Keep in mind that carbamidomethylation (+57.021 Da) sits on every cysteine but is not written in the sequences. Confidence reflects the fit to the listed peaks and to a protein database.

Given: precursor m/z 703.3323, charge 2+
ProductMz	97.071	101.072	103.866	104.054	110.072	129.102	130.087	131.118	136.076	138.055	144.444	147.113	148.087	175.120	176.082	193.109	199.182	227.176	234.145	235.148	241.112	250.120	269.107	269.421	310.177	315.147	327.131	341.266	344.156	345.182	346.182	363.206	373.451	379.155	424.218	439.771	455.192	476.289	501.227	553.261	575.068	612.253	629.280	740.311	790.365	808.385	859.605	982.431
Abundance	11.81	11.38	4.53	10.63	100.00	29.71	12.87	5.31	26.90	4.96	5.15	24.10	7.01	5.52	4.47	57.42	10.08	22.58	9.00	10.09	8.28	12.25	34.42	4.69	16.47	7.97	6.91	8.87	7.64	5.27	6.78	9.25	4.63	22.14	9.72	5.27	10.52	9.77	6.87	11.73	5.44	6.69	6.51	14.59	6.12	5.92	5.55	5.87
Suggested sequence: HMQSQQLENYK
Conf.: 0.99
Not ruled out: none found
Mass error: +3.2 ppm
Explained intensity: 55%
Cleavages seen: 7 of 10
Neutral mass: 1404.650 Da
Fragment assignments: 101.072 [imm Q], 104.054 [imm M], 110.072 [imm H], 129.102 [y1-H2O], 130.087 [y1-NH3], 136.076 [imm Y], 147.113 [y1], 241.112 [a2], 269.107 [b2], 310.177 [y2], 344.156 [internal QSQ], 379.155 [b3-H2O], 424.218 [y3], 553.261 [y4], 612.253 [b5], 740.311 [b6], 982.431 [b8]

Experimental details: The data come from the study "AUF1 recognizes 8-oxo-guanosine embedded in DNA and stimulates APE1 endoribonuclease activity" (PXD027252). Sampled organism(s): Homo sapiens. Sample details: treatment: bait: dsDNA with 8-oxo-riboG. Proteolysis was carried out with trypsin. The instrument was Q Exactive, and the fragmentation method was HCD.